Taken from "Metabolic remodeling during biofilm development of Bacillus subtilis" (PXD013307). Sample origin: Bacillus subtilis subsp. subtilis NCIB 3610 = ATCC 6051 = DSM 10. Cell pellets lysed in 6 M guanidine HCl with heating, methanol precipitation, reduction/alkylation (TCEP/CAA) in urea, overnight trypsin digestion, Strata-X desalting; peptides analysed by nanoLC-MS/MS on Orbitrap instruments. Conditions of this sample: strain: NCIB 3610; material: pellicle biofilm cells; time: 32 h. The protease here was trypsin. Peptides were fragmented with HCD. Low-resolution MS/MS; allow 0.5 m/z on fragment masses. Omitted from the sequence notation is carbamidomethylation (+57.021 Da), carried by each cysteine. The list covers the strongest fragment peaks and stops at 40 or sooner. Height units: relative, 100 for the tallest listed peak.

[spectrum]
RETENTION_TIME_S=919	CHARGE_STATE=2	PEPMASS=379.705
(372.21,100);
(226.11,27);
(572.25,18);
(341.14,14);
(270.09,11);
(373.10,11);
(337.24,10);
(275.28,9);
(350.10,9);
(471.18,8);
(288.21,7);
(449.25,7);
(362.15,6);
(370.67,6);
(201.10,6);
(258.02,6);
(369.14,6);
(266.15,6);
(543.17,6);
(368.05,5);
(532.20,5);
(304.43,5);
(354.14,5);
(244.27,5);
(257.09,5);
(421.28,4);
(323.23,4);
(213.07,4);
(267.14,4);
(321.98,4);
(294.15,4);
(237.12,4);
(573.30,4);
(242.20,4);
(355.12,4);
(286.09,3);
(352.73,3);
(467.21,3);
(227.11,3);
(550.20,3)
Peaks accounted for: 275.28: y2 +QK, 372.21: y3 +P, 471.18: y4 +V, 572.25: y5 +T, 288.21: b3 +GET, 270.09: b3-H2O, 369.14: b4-H2O, 373.10: y3 M+1, 573.30: y5 M+1
Top candidate: GETVPQK (confident, 98%)
Modifications: none | Explained intensity: 48% | Bonds covered: 4 of 6 | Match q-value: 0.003 | Protein match: Protein YloV (yloV, O34751) | Location: 205-211 | Species: Bacillus subtilis